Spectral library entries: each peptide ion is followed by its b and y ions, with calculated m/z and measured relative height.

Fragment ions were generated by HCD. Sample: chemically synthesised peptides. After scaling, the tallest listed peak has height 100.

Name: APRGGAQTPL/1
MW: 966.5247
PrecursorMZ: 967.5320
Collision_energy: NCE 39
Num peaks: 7
169.097 23 b2
229.155 100 y2
325.198 50 b3
439.241 50 b5
510.278 64 b6
638.337 39 b7
799.442 30 y8

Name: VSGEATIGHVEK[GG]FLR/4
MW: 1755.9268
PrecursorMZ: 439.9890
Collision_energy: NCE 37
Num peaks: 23
175.119 47 y1
187.108 23 b2
244.129 4 b3
288.203 20 y2
339.208 1 y4²⁺
373.172 6 b4
435.271 35 y3
444.209 2 b5
453.264 4 y6²⁺
521.793 80 y7²⁺
524.283 2 y13³⁺
550.304 60 y8²⁺
606.846 18 y9²⁺
657.370 14 y10²⁺
677.409 36 y4
692.888 13 y11²⁺
757.410 4 y12²⁺
785.920 2 y13²⁺
806.452 94 y5
905.520 100 y6
1042.579 27 y7
1099.601 50 y8
1212.685 6 y9

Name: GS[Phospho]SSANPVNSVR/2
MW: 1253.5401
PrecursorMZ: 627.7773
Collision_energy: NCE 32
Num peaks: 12
175.119 6 y1
274.187 2 y2
336.195 5 y6²⁺
361.219 5 y3
393.217 1 y7²⁺
475.262 9 y4
574.331 5 y5
671.383 100 y6
785.426 34 y7
856.464 14 y8
943.496 10 y9
1030.528 1 y10

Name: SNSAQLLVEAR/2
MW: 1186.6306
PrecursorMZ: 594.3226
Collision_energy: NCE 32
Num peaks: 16
175.119 16 y1
202.082 71 b2
246.156 48 y2
289.114 29 b3
360.151 9 b4
375.199 41 y3
414.751 2 y7²⁺
474.267 60 y4
488.210 6 b5
587.351 100 y5
601.294 5 b6
700.435 96 y6
714.378 1 b7
828.494 81 y7
899.531 41 y8
986.563 51 y9

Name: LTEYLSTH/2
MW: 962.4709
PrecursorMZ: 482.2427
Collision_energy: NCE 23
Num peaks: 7
215.139 50 b2
344.182 10 b3
375.177 2 y6²⁺
425.701 11 y7²⁺
620.304 34 y5
749.346 100 y6
850.394 41 y7

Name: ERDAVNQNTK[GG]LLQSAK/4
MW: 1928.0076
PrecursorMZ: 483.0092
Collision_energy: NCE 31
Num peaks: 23
147.113 32 y1
218.150 12 y2
273.666 6 y5²⁺
286.151 7 b2
305.182 39 y3
401.178 17 b3
433.241 47 y4
451.277 7 y7²⁺
472.215 100 b4
501.801 12 y8²⁺
546.325 54 y5
558.822 7 y9²⁺
571.283 59 b5
622.852 5 y10²⁺
635.810 6 b10²⁺
659.409 46 y6
679.873 5 y11²⁺
685.326 26 b6
813.385 8 b7
901.547 5 y7
1002.594 6 y8
1028.476 6 b9
1116.637 9 y9